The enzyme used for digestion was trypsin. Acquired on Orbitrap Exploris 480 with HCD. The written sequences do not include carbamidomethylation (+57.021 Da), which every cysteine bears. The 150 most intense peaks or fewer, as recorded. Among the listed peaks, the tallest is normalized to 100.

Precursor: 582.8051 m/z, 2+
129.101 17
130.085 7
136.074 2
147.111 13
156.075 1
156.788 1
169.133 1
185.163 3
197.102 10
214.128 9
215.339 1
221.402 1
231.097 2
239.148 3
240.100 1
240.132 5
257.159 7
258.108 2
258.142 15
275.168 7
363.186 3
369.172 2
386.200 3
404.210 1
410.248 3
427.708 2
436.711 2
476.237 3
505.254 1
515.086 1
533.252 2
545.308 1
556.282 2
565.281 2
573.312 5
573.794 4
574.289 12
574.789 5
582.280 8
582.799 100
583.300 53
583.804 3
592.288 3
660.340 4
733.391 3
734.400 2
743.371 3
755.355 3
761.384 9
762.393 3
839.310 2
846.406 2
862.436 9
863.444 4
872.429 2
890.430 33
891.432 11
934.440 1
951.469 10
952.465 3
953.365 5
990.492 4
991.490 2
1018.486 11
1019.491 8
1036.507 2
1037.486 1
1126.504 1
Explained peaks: y1 at 147.111, y2 at 275.168, y3 at 404.210, y4 at 505.254, y5 at 592.288, y6 at 755.355, y7^2 at 427.708, y8 at 951.469, y8^2 at 476.237, b2 at 214.128, b4 at 410.248, b5 at 573.312, b6 at 660.340, b7 at 761.384, b8 at 890.430, b9 at 1018.486, y1-H2O at 129.101, y1-NH3 at 130.085, y2-H2O at 257.159, y2-NH3 at 258.142, y3-H2O at 386.200, y6-H2O^2 at 369.172, y8-NH3 at 934.440, b2-NH3 at 197.102, b5-NH3 at 556.282, b7-H2O at 743.371, b8-H2O^2 at 436.711, a7 at 733.391, a8 at 862.436, a9 at 990.492, precursor-H2O^2 at 573.794, precursor-NH3^2 at 574.289, precursor^2 at 582.799, internal-TE at 231.097, internal-EQ at 258.108, Y immonium at 136.074, precursor-NH3^2 M+1 at 574.789, precursor^2 M+1 at 583.300, precursor^2 M+2 at 583.804, a7 M+1 at 734.400, b7 M+1 at 762.393, a8 M+1 at 863.444, b8 M+1 at 891.432, y8 M+1 at 952.465, a9 M+1 at 991.490, b9 M+1 at 1019.491
First choice: GRPVYSTEQK
Confidence: firm
Other possibilities: none close
PTMs: none | Chemical formula: C50H81N15O17 | Calculated monoisotopic mass: 1163.5935 Da | Mass error: +1.9 ppm | Explained intensity: 89% | Cleavages seen: 8 of 9 | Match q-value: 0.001 | Measured neutral mass: 1163.596 Da | Peptide ends: one end was not made by the enzyme | Stretches of unproven order: G1-R2